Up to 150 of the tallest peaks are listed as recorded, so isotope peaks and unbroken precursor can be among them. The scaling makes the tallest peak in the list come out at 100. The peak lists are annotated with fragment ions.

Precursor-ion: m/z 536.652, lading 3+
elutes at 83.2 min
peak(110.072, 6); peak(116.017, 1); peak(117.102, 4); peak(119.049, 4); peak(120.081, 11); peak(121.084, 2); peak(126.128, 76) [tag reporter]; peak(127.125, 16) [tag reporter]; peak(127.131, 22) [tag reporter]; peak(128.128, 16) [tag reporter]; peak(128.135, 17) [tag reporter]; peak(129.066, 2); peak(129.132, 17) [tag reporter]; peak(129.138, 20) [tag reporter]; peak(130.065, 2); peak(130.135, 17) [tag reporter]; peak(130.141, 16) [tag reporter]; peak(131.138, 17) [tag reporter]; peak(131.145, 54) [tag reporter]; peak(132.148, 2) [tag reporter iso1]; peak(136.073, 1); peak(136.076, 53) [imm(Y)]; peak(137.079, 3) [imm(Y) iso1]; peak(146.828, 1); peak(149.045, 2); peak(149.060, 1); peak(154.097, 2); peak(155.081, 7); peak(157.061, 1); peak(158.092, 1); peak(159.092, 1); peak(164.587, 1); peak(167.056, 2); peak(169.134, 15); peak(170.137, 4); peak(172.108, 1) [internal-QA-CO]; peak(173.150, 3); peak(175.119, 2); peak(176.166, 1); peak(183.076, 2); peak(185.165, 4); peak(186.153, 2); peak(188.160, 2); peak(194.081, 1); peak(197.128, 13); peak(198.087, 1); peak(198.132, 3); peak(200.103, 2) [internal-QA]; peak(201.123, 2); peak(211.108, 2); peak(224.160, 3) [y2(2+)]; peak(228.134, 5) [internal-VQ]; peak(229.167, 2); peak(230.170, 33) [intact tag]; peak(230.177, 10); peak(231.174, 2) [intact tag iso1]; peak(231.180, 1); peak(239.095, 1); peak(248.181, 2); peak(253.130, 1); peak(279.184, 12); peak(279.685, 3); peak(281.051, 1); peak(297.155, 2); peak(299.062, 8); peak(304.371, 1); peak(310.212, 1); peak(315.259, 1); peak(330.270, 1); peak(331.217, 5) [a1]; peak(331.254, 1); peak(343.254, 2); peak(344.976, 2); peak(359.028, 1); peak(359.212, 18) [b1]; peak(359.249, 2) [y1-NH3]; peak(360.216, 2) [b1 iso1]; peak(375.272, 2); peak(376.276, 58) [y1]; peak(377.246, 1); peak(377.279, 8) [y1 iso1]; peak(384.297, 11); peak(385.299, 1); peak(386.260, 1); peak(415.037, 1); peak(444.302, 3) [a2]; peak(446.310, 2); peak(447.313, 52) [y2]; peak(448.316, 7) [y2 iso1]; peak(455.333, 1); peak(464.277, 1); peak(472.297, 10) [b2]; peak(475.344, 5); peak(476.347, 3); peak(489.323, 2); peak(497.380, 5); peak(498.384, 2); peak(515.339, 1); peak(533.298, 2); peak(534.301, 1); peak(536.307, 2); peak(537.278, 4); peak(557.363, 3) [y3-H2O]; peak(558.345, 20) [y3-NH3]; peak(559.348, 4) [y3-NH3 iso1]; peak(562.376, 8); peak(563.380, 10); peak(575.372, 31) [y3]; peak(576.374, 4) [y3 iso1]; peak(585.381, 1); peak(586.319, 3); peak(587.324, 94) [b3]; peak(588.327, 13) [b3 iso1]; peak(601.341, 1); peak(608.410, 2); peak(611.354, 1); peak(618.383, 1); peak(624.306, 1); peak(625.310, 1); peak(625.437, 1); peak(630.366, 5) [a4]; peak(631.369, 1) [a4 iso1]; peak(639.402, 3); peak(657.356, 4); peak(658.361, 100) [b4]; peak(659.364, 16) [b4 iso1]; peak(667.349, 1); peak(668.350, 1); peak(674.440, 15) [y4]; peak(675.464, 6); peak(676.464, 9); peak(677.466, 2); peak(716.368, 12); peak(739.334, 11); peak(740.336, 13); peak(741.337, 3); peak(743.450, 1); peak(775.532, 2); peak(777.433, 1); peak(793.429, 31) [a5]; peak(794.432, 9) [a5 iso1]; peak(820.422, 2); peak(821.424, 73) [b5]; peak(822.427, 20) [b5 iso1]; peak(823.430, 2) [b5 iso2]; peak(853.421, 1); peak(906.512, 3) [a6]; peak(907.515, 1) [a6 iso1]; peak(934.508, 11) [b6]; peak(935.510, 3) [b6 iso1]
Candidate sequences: {"(+229.16)-EIDAYIVQAK(+229.16)": "99%"}
PTMs: a TMT 6/10/11-plex tag on the N-terminus and a TMT 6/10/11-plex tag on K10 | Explained intensity: 76% | Backbone bonds with an ion: 9 of 9 | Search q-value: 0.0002 | From protein: Receptor expression-enhancing protein 4 (REEP4, Q9H6H4) | Neutral mass: 1606.934 Da | Order not shown by the fragments: none

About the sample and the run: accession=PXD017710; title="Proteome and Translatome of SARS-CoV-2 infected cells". The material is from Homo sapiens. Sample conditions: run type: fraction series; material: cells; fraction: 4. The digesting enzyme was trypsin. The instrument in this experiment was Q Exactive HF; ions were fragmented by HCD.